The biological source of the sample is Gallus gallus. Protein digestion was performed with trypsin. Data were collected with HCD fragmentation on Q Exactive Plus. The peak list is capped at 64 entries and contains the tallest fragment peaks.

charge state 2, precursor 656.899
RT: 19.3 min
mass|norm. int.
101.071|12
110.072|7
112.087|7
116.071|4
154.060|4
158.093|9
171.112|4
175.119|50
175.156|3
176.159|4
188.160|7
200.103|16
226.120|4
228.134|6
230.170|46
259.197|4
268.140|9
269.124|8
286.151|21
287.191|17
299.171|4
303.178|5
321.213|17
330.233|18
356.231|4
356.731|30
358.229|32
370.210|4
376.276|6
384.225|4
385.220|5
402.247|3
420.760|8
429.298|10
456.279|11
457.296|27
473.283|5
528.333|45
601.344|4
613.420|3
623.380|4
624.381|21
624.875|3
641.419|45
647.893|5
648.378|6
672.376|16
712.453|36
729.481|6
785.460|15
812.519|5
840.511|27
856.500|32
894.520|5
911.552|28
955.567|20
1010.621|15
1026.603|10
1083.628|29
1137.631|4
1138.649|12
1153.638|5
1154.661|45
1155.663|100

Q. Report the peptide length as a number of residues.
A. Residue count: 11.

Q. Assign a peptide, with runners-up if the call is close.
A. [TMT6plex]-GAVALAQAVQR
Chance of being right: 99%

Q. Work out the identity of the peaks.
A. 175.119 = y1; 303.178 = y2; 402.247 = y3; 473.283 = y4; 601.344 = y5; 672.376 = y6; 785.460 = y7; 856.500 = y8; 955.567 = y9; 1026.603 = y10; 287.191 = b1; 358.229 = b2; 457.296 = b3; 528.333 = b4; 641.419 = b5; 712.453 = b6; 840.511 = b7; 911.552 = b8; 1010.621 = b9; 158.093 = y1-NH3; 286.151 = y2-NH3; 385.220 = y3-NH3; 894.520 = b8-NH3; 259.197 = a1; 330.233 = a2; 429.298 = a3; 613.420 = a5; 812.519 = a7; 647.893 = prec-H2O 2+; 648.378 = prec-NH3 2+; 171.112 = int(AV); 200.103 = int(AQ); 228.134 = int(VQ); 299.171 = int(QAV); 370.210 = int(AQAV); 384.225 = int(ALAQ); 101.071 = Q immonium; 112.087 = R-NH3 immonium; 230.170 = intact tag